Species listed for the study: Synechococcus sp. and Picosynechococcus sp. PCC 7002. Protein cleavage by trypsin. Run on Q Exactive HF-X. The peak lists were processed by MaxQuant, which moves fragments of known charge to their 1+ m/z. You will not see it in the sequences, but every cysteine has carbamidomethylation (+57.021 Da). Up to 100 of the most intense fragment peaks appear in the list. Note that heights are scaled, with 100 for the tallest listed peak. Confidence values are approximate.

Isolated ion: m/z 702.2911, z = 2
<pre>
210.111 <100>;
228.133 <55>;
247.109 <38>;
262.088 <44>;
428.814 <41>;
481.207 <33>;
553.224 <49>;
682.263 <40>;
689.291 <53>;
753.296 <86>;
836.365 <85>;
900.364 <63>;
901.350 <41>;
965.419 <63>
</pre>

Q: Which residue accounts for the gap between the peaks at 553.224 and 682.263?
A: The gap equals 129.039 and corresponds to glutamate (E), which has a residue mass of 129.043.

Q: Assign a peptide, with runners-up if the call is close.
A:
#1 INM[+15.9949]EFAEACM[+15.9949]R | confident

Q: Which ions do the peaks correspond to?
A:
553.22 y4
682.26 y5
753.30 y6
900.36 y7
228.13 b2
836.37 y7-CH4SO

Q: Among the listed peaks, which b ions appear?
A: b2.

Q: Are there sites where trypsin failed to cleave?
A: The peptide contains none.

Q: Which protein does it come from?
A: CO2 hydration protein (L3556_11740, A0ABT6F194, Candidatus Synechococcus), residues 136 to 146.